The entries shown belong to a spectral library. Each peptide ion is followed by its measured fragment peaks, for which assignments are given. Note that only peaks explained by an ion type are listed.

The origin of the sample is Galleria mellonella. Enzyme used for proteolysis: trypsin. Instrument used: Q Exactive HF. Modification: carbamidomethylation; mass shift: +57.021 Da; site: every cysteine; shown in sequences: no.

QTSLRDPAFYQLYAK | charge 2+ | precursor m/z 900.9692
200.139	145	y2-H2O
201.124	100	y2-NH3
212.105	89	b2-H2O
218.150	677	y2
230.114	76	b2
242.150	125	int(QL)
292.130	399	int(YQ)
311.141	101	int(FY)
381.213	999	y3
405.213	103	int(YQL)
426.719	90	b8-NH3++
435.228	99	b8++
494.300	412	y4
499.757	117	b9-H2O++
500.255	191	b9-NH3++
508.765	215	b9++
581.791	192	b10-NH3++
586.324	140	b5
590.299	470	b10++
599.308	318	y10-H2O++
605.335	121	y5-NH3
622.358	110	y5
645.319	650	b11-H2O++
654.323	626	b11++
683.345	99	b6-H2O
684.339	185	b6-NH3
701.359	773	b6
710.869	208	b12++
711.369	273	b12++ M+1
785.430	153	y6
828.433	115	y14-NH3++
852.422	218	b8-NH3
869.456	421	b8
891.967	200	p-H2O++
892.462	719	p-NH3++
998.515	139	b9-H2O
999.483	538	b9-NH3
1003.517	127	y8
1016.515	775	b9
1100.583	181	y9
1151.584	358	a10
1162.564	127	b10-NH3
1179.587	745	b10
1279.645	223	a11
1289.636	141	b11-H2O
1290.613	117	b11-NH3
1307.638	743	b11
1392.733	672	a12
1403.704	149	b12-NH3
1420.730	456	b12
1555.801	296	a13
1556.808	330	a13 M+1
1583.794	335	b13
1654.823	135	b14
1655.838	291	y14-NH3
Est. probability: 0.99

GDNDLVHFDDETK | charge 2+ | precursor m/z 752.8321
230.151	73	y2-H2O
248.161	432	y2
287.098	90	b3
343.162	118	int(NDL)
359.192	137	y3-H2O
377.207	69	y3
384.116	140	b4-H2O
402.126	395	b4
446.198	93	y7++
446.701	97	y7++ M+1
487.216	153	y8-NH3++
492.229	185	y4
498.185	158	b5-NH3
515.190	322	int(HFDD)
607.257	258	y5
609.791	67	y10++
614.275	99	b6
873.370	95	y7-H2O
891.386	999	y7
990.453	474	y8
1013.436	94	b9
1103.539	112	y9
1128.455	85	b10
1218.570	82	y10
1257.508	174	b11
Est. probability: 0.99

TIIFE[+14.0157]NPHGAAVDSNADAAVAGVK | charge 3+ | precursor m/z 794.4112
215.139	999	b2
246.182	87	y2
258.109	106	int(ADA)
303.203	231	y3
328.224	177	b3
349.160	56	int(NPH)
374.241	391	y4
404.216	55	int(IFE[+14.0157])
405.178	64	int(FE[+14.0157]N)
434.216	62	int(PHGAA)
473.309	182	y5
544.345	138	y6
615.384	298	y7
730.411	317	y8
776.888	201	y17++
777.391	262	y17++ M+1
781.883	119	b15-H2O++
801.457	163	y9
816.414	84	y18-H2O++
817.414	97	b16-H2O++
825.417	254	y18++
825.920	310	y18++ M+1
882.436	80	y19++
945.454	101	y20-NH3++
953.966	132	y20++
1002.522	169	y11
1027.505	230	y21++
1075.532	69	y22-NH3++
1084.048	260	y22++
1084.544	458	y22++ M+1
1117.557	227	y12
1165.592	126	b11
1216.630	138	y13
1287.656	166	y14
1358.705	102	y15
1415.713	259	y16
1416.724	315	y16 M+1
1649.813	89	y18
Est. probability: 0.90

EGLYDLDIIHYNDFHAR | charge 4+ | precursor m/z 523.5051
246.156	175	y2
265.646	170	y4++
342.204	92	int(LDI)
344.147	348	int(DLD)
353.831	80	y8+++
364.234	110	int(IIH)
383.216	250	y3
457.234	116	int(DLDI)
479.263	142	int(DIIH)
505.259	98	y12+++
507.211	87	int(YDLD)
521.729	103	y8-NH3++
530.236	725	y8++
578.271	48	y9-NH3++
586.782	277	y9++
643.327	248	y10++
645.313	144	y5
692.326	124	y11-NH3++
700.840	493	y11++
742.333	57	y6-NH3
757.384	296	y12++
759.355	463	y6
814.895	172	y13++
896.426	39	y14++
922.417	999	y7
1059.477	652	y8
Est. probability: 0.99

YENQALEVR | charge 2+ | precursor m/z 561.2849
216.098	27	int(EN-CO)
226.083	104	int(EN-H2O)
243.110	166	int(NQ)
244.093	33	int(EN)
257.161	80	y2-NH3
265.119	684	a2
274.187	456	y2
293.113	316	b2
314.145	73	int(NQA)
349.203	44	y6-H2O++
386.205	48	y3-NH3
403.231	265	y3
407.155	64	b3
516.316	403	y4
587.352	575	y5
697.401	57	y6-H2O
698.388	97	y6-NH3
715.410	247	y6
812.424	179	y7-NH3
829.455	999	y7
940.486	74	y8-H2O
958.504	299	y8
Est. probability: 0.99